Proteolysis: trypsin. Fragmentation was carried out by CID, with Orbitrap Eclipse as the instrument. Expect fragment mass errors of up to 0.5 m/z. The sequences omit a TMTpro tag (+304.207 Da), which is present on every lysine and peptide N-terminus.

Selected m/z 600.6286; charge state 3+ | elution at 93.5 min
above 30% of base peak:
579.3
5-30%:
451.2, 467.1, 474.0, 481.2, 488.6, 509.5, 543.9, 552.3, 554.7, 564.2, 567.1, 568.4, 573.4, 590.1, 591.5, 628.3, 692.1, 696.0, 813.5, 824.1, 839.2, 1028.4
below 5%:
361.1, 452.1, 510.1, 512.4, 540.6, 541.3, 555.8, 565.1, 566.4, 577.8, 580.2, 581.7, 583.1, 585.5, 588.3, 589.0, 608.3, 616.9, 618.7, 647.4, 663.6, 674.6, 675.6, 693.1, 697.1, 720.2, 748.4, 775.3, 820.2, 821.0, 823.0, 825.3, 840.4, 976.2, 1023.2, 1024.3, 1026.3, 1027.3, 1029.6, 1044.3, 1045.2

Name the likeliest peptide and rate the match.
FDEQHFAM[+15.9949]IGER
P(correct): 0.99
Close rivals: none in contention

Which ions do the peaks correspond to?
474.0  y4
692.1  y6
839.2  y7
976.2  y8
488.6  y8(2+)
674.6  y11(2+)
567.1  b2
696.0  b3
824.1  b4
481.2  b5(2+)
554.7  b6(2+)
590.1  b7(2+)
663.6  b8(2+)
720.2  b9(2+)
813.5  b11(2+)
693.1  y6 M+1
697.1  b3 M+1
825.3  b4 M+1
840.4  y7 M+1